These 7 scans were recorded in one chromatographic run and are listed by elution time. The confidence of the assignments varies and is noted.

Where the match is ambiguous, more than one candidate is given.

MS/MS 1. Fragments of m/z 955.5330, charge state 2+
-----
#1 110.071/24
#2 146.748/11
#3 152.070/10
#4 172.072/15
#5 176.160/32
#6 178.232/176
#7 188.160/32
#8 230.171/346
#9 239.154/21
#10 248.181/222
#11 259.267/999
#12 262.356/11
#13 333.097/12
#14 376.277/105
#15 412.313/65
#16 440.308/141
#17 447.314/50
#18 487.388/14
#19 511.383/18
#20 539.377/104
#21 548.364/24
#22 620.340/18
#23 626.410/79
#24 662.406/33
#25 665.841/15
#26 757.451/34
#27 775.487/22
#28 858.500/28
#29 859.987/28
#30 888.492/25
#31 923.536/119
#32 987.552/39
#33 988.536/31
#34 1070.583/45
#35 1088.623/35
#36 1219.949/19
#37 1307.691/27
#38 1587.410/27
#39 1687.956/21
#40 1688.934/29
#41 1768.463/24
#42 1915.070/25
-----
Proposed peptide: [+229.1629]-PLVSMTEM[+15.9949]LNTAK[+229.1629] picked at isotope +1
Estimated probability: 99%
Close rivals: none
Source protein: Probable fructose-bisphosphate aldolase (fbaA, P13243)
Residues: 2-14
Species: Bacillus subtilis
Order not fixed by the main ion series: P1-L2, E7-M8
What each peak is: 376.277 is y1 | 447.314 is y2 | 548.364 is y3 | 662.406 is y4 | 775.487 is y5 | 440.308 is b2 | 539.377 is b3 | 626.410 is b4 | 757.451 is b5 | 858.500 is b6 | 1088.623 is y8-CH4SO | 1070.583 is b8-CH4SO | 412.313 is a2 | 511.383 is a3 | 230.171 is cleaved tag

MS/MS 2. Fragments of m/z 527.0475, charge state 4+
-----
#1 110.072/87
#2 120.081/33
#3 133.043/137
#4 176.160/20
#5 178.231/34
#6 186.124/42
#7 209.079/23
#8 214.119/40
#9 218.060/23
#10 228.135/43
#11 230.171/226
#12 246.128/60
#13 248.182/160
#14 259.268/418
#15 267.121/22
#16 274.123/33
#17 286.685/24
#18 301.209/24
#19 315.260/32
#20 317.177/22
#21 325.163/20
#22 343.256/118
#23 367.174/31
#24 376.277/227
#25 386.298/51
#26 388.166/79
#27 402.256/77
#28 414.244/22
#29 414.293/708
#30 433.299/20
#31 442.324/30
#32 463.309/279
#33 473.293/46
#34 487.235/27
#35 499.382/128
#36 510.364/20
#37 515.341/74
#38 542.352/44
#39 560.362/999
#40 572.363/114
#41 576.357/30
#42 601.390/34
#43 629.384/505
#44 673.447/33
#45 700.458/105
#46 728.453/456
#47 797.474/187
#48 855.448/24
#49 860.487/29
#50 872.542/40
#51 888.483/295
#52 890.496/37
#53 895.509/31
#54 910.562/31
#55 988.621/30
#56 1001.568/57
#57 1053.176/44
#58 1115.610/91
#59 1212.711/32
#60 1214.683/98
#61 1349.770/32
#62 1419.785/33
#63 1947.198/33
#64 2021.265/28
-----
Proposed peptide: [+229.1629]-ATLGGVC[+57.0215]LNVGC[+57.0215]IPSK[+229.1629] picked at isotope +1
Estimated probability: 99%
Close rivals: none
Source protein: Dihydrolipoyl dehydrogenase (pdhD, P21880)
Residues: 41-56
Species: Bacillus subtilis
Order not fixed by the main ion series: G11-C12
What each peak is: 376.277 is y1 | 463.309 is y2 | 560.362 is y3 | 673.447 is y4 | 890.496 is y6 | 301.209 is b1 | 402.256 is b2 | 515.341 is b3 | 572.363 is b4 | 629.384 is b5 | 728.453 is b6 | 888.483 is b7 | 1001.568 is b8 | 1115.610 is b9 | 1214.683 is b10 | 542.352 is y3-H2O | 601.390 is a5 | 700.458 is a6 | 860.487 is a7 | 186.124 is int NV-CO | 214.119 is int NV | 218.060 is int GC[+57.0215] | 228.135 is int LN | 246.128 is int C[+57.0215]L-CO | 274.123 is int C[+57.0215]L | 388.166 is int C[+57.0215]LN | 487.235 is int VC[+57.0215]LN | 133.043 is imm C(cam) | 230.171 is cleaved tag

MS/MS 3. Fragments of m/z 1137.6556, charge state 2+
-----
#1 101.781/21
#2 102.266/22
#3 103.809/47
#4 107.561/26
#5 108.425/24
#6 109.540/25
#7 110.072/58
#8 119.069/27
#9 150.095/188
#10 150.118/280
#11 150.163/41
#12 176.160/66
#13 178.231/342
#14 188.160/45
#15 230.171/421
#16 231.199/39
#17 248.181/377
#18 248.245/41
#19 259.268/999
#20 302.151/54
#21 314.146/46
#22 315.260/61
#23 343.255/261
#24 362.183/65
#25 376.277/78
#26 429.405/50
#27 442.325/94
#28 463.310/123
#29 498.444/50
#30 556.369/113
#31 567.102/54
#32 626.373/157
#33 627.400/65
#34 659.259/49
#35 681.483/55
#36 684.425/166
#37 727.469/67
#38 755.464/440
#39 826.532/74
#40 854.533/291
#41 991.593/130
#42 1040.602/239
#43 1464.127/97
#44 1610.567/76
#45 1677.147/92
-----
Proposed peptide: [+229.1629]-LVNAGAVHLEPFGIYSK[+229.1629] picked at isotope +1
Estimated probability: 99%
Close rivals: none
Source protein: Methionine-binding lipoprotein MetQ (metQ, O32167)
Residues: 103-119
Species: Bacillus subtilis
Order not fixed by the main ion series: L9-E10, P11-I14
What each peak is: 376.277 is y1 | 463.310 is y2 | 626.373 is y3 | 1040.602 is y7 | 343.255 is b1 | 442.325 is b2 | 556.369 is b3 | 627.400 is b4 | 684.425 is b5 | 755.464 is b6 | 854.533 is b7 | 991.593 is b8 | 315.260 is a1 | 727.469 is a6 | 826.532 is a7 | 302.151 is int PFG | 314.146 is int NAGA | 110.072 is imm H | 230.171 is cleaved tag

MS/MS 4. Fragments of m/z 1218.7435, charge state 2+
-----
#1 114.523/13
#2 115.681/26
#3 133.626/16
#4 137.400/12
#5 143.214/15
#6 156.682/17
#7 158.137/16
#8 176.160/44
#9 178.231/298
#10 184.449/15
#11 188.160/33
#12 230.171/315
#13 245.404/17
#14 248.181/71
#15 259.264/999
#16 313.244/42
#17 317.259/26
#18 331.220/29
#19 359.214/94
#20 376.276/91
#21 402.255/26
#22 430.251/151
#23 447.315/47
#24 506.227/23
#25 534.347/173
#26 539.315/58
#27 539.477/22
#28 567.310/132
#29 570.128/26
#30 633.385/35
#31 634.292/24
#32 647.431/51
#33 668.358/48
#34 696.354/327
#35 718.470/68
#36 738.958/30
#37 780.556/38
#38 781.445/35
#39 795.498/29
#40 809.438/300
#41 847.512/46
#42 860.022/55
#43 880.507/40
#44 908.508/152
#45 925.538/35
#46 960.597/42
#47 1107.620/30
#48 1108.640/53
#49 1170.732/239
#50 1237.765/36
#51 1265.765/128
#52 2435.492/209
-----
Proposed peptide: [+229.1629]-EAHELVK[+229.1629]PILEAISAK[+229.1629] picked at isotope +1
Estimated probability: 99%
Close rivals: none
Source protein: 6-phosphogluconate dehydrogenase, NADP(+)-dependent, decarboxylating (gndA, P80859)
Residues: 147-162
Species: Bacillus subtilis
Order not fixed by the main ion series: P8-I9
What each peak is: 376.276 is y1 | 447.315 is y2 | 534.347 is y3 | 647.431 is y4 | 718.470 is y5 | 847.512 is y6 | 960.597 is y7 | 1170.732 is y9 | 359.214 is b1 | 430.251 is b2 | 567.310 is b3 | 696.354 is b4 | 809.438 is b5 | 908.508 is b6 | 1265.765 is b7 | 331.220 is a1 | 402.255 is a2 | 539.315 is a3 | 668.358 is a4 | 781.445 is a5 | 880.507 is a6 | 1237.765 is a7 | 2435.492 is parent | 230.171 is cleaved tag

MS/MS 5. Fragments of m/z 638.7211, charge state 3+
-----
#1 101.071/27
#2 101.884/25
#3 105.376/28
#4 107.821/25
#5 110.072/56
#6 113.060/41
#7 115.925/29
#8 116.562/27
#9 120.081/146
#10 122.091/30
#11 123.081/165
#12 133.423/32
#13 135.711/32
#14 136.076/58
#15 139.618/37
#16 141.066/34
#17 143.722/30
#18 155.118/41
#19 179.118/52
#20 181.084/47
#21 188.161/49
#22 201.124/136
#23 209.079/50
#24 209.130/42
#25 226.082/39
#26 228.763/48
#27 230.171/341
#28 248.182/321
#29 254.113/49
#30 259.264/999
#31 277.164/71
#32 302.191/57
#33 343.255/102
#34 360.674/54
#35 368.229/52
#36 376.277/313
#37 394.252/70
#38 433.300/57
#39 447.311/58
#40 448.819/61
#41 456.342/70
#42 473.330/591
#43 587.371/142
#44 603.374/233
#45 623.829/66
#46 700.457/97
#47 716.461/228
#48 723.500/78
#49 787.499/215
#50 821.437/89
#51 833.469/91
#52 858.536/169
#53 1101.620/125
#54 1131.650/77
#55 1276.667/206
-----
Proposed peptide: [+229.1629]-ILM[+15.9949]LAAQN[+0.9840]ILNPK[+229.1629]
Estimated probability: 80%
Close rivals: [+229.1629]-ILM[+15.9949]LAAQ[+0.9840]NILNPK[+229.1629] (10%)
Source protein: DNA-directed RNA polymerase subunit beta' (rpoC, P37871)
Residues: 471-483
Species: Bacillus subtilis
What each peak is for the leading candidate: 376.277 is y1 | 473.330 is y2 | 587.371 is y3 | 700.457 is y4 | 343.255 is b1 | 456.342 is b2 | 603.374 is b3 | 716.461 is b4 | 787.499 is b5 | 858.536 is b6 | 1101.620 is b8 | 723.500 is b5-CH4SO | 101.071 is imm Q | 230.171 is cleaved tag

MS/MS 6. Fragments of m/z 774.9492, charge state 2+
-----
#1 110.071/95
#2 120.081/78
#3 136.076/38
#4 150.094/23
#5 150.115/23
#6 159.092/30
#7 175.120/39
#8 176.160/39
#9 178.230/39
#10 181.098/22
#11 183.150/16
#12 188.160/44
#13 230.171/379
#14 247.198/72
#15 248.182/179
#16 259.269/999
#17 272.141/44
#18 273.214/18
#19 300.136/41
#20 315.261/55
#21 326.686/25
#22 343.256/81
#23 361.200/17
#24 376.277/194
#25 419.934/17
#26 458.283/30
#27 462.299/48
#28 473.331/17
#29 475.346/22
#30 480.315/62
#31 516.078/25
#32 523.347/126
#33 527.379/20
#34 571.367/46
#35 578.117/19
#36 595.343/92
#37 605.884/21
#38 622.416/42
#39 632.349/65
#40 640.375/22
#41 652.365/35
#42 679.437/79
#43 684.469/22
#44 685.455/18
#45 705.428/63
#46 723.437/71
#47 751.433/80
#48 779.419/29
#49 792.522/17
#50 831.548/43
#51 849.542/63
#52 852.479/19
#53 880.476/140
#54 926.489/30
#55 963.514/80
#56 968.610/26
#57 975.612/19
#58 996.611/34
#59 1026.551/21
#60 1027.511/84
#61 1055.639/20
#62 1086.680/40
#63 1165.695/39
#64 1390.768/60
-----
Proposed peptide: [+229.1629]-LSSDFFVFK[+229.1629] picked at isotope +1
Estimated probability: 99%
Close rivals: none
Source protein: Heptaprenyl diphosphate synthase component 1 (hepS, P31112)
Residues: 171-179
Species: Bacillus subtilis
Order not fixed by the main ion series: S2-D4
What each peak is: 376.277 is y1 | 523.347 is y2 | 622.416 is y3 | 343.256 is b1 | 632.349 is b4 | 779.419 is b5 | 926.489 is b6 | 315.261 is a1 | 120.081 is imm F | 230.171 is cleaved tag

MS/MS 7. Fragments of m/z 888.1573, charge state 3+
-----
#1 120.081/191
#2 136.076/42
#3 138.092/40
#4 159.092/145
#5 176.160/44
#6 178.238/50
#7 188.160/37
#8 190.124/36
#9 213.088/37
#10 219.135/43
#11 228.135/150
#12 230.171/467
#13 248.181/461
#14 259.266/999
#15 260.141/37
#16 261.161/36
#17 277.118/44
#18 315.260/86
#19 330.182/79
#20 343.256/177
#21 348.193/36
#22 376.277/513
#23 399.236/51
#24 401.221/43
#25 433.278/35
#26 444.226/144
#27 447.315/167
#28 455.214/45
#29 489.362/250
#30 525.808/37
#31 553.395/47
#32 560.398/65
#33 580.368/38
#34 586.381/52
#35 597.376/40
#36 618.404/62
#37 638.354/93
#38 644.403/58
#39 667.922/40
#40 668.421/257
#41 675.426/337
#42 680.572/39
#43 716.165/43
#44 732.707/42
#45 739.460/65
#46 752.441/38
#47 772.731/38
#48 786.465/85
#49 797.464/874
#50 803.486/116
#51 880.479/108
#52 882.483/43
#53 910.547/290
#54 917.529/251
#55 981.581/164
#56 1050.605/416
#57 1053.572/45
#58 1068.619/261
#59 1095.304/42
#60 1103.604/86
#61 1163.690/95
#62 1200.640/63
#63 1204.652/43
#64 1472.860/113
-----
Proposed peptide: [+229.1629]-LPLDEIASIFETWNQGELK[+229.1629] picked at isotope +1
Estimated probability: 99%
Close rivals: none
Source protein: 6-phosphogluconate dehydrogenase, NAD(+)-dependent, decarboxylating (gntZ, P12013)
Residues: 208-226
Species: Bacillus subtilis
Order not fixed by the main ion series: P2-L3, I9-E11
What each peak is: 376.277 is y1 | 489.362 is y2 | 618.404 is y3 | 675.426 is y4 | 803.486 is y5 | 917.529 is y6 | 1103.604 is y7 | 1204.652 is y8 | 343.256 is b1 | 553.395 is b3 | 668.421 is b4 | 797.464 is b5 | 910.547 is b6 | 981.581 is b7 | 1068.619 is b8 | 786.465 is y5-NH3 | 1050.605 is b8-H2O | 1163.690 is b9-H2O | 315.260 is a1 | 261.161 is int IF | 277.118 is int FE | 330.182 is int SIF-H2O | 348.193 is int SIF | 455.214 is int PLDE | 120.081 is imm F | 159.092 is imm W | 230.171 is cleaved tag

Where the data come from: Derived from Bacillus subtilis PY79. Conditions of this sample: strain: PY79; material: mature spores; extract: high pH reversed-phase peptide fraction; fraction: 7. Digest: trypsin. Recorded on Orbitrap Fusion.